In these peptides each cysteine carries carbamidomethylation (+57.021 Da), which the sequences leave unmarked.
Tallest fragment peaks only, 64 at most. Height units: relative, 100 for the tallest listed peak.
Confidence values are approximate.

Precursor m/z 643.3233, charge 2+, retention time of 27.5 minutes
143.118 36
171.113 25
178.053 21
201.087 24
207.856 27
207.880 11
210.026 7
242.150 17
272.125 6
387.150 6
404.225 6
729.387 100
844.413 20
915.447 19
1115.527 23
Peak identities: y3 +TQR (404.225) | y6 +PEV (729.387) | y7 +D (844.413) | y8 +A (915.447) | y10 +AE (1115.527) | b2 +AV (171.113) | b3 +A (242.150) | a2 (143.118) | int. AE (201.087) | int. AEA (272.125) | int. AEAD (387.150)
Possible sequences: {"AVAEADPEVTQR": "99%"}
Elemental formula: C53H88N16O21
Monoisotopic mass: 1284.6310 Da
Cleavages seen: 6 of 11
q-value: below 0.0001
Protein match: DedA-like membrane protein (RAM_46790, A0A9R0P7J4)
Organism: Amycolatopsis mediterranei
Measured neutral mass: 1284.632 Da

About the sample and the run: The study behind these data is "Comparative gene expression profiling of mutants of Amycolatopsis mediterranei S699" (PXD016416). Biological source: Amycolatopsis mediterranei S699. The sample: material: cells. Peptides were produced with trypsin as the protease. The instrument was Q Exactive.